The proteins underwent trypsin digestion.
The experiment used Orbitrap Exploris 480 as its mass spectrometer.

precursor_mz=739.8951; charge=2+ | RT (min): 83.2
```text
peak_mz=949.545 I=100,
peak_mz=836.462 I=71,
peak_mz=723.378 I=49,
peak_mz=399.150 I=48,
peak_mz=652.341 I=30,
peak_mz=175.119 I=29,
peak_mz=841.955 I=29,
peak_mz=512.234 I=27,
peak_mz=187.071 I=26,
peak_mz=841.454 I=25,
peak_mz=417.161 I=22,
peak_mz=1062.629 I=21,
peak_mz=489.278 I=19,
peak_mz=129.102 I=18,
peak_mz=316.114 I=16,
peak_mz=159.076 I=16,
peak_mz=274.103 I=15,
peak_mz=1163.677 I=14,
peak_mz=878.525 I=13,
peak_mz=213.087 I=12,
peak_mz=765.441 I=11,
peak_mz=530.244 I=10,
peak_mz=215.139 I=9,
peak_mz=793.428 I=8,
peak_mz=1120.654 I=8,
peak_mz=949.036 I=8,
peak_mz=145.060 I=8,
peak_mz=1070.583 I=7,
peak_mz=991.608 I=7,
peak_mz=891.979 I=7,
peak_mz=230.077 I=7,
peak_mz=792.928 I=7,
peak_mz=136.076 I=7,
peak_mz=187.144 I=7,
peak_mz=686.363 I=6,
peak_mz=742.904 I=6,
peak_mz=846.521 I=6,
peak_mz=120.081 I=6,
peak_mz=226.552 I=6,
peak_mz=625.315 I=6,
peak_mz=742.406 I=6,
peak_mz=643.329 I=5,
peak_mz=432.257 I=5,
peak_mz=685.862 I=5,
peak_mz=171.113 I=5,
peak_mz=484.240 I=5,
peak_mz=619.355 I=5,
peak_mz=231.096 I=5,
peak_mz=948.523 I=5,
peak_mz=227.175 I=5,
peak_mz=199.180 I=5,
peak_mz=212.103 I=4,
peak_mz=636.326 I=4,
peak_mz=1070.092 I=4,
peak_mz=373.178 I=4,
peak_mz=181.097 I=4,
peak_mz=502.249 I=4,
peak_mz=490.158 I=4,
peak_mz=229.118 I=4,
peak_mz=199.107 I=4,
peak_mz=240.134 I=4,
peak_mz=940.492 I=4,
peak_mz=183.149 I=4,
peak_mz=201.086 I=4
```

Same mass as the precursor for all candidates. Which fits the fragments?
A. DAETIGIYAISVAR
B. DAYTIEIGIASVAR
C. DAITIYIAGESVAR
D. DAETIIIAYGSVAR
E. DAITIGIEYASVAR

D, that is, DAETIIIAYGSVAR. Counting the matched b and y ions gives 9 for A, 3 for B, 3 for C, 14 for D and 3 for E.

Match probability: 99%
Ion assignments: 175.12 y1, 432.26 y4, 489.28 y5, 652.34 y6, 723.38 y7, 836.46 y8, 949.55 y9, 1062.63 y10, 1163.68 y11, 187.07 b2, 316.11 b3, 417.16 b4, 530.24 b5, 643.33 b6, 399.15 b4-H2O, 512.23 b5-H2O, 625.32 b6-H2O, 159.08 a2, 502.25 a5, 145.06 internal GS, 171.11 internal VA, 187.14 internal TI-CO, 199.18 internal II-CO, 201.09 internal AE, 213.09 internal ET-H2O, 215.14 internal TI, 227.18 internal II, 231.10 internal ET, 136.08 imm(Y)